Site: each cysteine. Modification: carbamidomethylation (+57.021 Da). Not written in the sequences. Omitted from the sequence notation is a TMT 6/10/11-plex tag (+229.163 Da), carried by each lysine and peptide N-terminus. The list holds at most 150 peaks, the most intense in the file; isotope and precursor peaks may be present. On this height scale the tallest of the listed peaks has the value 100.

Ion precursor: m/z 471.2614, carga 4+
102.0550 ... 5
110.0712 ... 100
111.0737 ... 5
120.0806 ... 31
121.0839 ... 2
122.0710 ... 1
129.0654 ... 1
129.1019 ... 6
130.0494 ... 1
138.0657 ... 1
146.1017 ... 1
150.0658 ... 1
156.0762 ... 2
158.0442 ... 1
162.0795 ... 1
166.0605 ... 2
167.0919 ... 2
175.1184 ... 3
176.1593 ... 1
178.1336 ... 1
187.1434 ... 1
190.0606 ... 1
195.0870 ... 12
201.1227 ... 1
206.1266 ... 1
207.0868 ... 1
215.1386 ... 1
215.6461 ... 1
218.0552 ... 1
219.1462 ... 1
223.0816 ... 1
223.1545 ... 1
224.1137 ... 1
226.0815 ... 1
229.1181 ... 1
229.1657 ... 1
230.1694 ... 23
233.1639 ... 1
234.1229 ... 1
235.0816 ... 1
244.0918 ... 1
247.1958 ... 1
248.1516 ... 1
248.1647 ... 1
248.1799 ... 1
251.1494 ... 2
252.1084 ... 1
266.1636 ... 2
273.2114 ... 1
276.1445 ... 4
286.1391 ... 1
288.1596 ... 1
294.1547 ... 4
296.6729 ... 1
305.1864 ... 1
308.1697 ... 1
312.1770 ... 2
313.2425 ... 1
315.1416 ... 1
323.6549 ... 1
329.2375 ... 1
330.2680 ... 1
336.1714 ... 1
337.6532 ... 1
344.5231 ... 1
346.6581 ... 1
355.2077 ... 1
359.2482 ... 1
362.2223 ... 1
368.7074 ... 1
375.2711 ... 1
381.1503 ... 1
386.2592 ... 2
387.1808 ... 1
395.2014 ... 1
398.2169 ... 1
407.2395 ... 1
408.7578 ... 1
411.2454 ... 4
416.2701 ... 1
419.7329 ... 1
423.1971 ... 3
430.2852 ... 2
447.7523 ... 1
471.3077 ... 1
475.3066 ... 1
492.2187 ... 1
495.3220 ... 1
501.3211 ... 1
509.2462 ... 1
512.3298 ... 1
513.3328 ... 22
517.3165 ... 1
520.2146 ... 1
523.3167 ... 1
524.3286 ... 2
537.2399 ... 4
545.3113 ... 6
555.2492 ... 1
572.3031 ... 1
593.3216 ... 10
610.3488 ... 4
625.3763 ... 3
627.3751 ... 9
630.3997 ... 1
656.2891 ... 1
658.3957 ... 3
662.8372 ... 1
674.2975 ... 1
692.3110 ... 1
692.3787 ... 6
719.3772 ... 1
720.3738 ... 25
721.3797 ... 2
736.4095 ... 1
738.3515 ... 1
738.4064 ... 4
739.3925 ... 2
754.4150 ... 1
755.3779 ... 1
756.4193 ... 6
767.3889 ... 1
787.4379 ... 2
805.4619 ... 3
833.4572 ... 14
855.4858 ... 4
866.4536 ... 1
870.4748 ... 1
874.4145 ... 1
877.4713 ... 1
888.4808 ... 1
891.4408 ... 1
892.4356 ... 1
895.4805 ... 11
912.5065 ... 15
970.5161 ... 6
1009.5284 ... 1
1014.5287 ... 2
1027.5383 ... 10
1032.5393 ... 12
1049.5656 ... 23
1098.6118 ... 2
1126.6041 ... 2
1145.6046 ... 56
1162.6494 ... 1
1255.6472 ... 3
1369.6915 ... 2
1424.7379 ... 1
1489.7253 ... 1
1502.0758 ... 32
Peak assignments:
ion	m/z
y2	513.3328
y3	627.3751
y4	756.4193
y5	855.4858
y6	912.5065
y7	1049.5656
y8	1162.6494
y10	1424.7379
b4	720.3738
b5	833.4572
b6	970.5161
b7	1027.5383
b8	1126.6041
b9	1255.6472
b10	1369.6915
y1-NH3	359.2482
y2-H2O	495.3220
y3-NH3	610.3488
y4-H2O	738.4064
y4-NH3	739.3925
y5-NH3^2	419.7329
y6-NH3	895.4805
y6-H2O^2	447.7523
y7-NH3	1032.5393
b7-H2O	1009.5284
b11-NH3	1489.7253
a2	430.2852
a3	545.3113
a4	692.3787
a5	805.4619
a8	1098.6118
int(HG-CO)	167.0919
int(HG)	195.0870
int(ID-CO)	201.1227
int(LH-CO)	223.1545
int(NH-CO)	224.1137
int(EN-H2O)	226.0815
int(ID)	229.1181
int(EN)	244.0918
int(LH)	251.1494
int(NH)	252.1084
int(GVE)	286.1391
int(HGV)	294.1547
int(LHG)	308.1697
int(ENH)	381.1503
int(FLH)	398.2169
int(LHGV)	407.2395
int(HGVE)	423.1971
E immonium	102.0550
H immonium	110.0712
F immonium	120.0806
cleaved tag	230.1694
H immonium 13C	111.0737
F immonium 13C	121.0839
b4 13C	721.3797
Best hit: DIDFLHGVENHK - confident
Modified residues: only the fixed ones
Molecular formula: C79[13C]8H134N20[15N]2O24
Calculated mass: 1881.0150 Da
Explained intensity: 67%
Source protein: Inosine-5'-monophosphate dehydrogenase (NEMVEDRAFT_v1g177384, A7RG06)
Position in protein: 162-173
Neutral mass: 1881.016 Da
Stretches of unproven order: D1-I2, D3-F4, H11-K12

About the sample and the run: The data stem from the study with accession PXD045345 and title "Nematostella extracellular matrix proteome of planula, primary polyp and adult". The sample comes from Nematostella vectensis. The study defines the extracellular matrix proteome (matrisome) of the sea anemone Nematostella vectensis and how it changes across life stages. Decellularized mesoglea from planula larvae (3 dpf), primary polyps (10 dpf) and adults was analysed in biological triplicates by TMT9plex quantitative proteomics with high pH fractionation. Experimental condition: material: decellularized mesoglea (extracellular matrix). The digesting enzyme was trypsin. MS instrument: Q Exactive.